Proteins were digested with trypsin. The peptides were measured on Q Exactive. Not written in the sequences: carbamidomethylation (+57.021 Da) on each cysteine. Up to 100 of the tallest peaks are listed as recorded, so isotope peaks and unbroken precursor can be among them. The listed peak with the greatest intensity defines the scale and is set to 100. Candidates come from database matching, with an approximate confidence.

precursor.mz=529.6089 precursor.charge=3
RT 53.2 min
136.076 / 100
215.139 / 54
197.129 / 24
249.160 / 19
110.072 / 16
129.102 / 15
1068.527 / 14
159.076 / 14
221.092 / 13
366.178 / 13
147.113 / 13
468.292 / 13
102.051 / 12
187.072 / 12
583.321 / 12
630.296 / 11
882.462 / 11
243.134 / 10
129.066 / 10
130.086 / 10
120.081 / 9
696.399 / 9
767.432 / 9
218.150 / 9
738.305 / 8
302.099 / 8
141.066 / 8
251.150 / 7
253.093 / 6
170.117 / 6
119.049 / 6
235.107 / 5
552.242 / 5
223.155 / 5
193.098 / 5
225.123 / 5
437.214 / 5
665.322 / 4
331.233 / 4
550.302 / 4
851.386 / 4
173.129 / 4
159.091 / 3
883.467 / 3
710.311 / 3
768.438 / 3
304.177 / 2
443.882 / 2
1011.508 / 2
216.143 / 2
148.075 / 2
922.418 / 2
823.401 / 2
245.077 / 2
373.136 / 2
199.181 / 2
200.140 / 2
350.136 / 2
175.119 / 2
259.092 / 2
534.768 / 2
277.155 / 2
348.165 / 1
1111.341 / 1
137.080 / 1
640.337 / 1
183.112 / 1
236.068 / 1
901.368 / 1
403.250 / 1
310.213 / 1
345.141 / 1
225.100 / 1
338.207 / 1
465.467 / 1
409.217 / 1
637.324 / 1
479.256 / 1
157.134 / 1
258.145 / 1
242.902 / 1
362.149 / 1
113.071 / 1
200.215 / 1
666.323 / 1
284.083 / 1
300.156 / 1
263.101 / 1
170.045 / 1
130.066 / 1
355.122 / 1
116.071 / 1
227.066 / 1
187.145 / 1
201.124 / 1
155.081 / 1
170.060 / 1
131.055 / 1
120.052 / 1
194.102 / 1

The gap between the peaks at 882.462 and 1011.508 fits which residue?
Gap 129.046: glutamate (E), residue mass 129.043.

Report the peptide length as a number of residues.
It has 14 residues.

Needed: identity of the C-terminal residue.
Lysine (K).

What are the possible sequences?
EIIYGEN(+0.98)ALDHLAK, probability 0.99

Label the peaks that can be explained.
110.072 Imm-H
129.102 y1-H2O
130.086 y1-NH3
136.076 Imm-Y
137.080 Imm-Y iso1
147.113 y1
159.076 int. GE-CO
187.072 int. GE
193.098 int. YG-CO
194.102 int. YG-CO iso1
200.140 y2-H2O
201.124 y2-NH3
215.139 a2
216.143 a2 iso1
218.150 y2
221.092 int. YG
223.155 int. HL-CO
225.100 int. DH-CO
225.123 b2-H2O
227.066 int. EN(+0.98)-H2O
243.134 b2
245.077 int. EN(+0.98)
249.160 int. IY-CO
251.150 int. HL
253.093 int. DH
277.155 int. IY
300.156 int. N(+0.98)AL
302.099 int. GEN(+0.98)
331.233 y3
338.207 b3-H2O
350.136 int. YGE
366.178 int. LDH
373.136 int. GEN(+0.98)A
437.214 int. ALDH
468.292 y4
534.768 y10++
583.321 y5
696.399 y6
767.432 y7
768.438 y7 iso1
882.462 y8
883.467 y8 iso1
1011.508 y9
1068.527 y10

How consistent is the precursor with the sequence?
Calc. m/z 529.6069, error +3.8 ppm.

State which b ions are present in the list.
b2.

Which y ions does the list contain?
y1, y2, y3, y4, y5, y6, y7, y8, y9 and y10.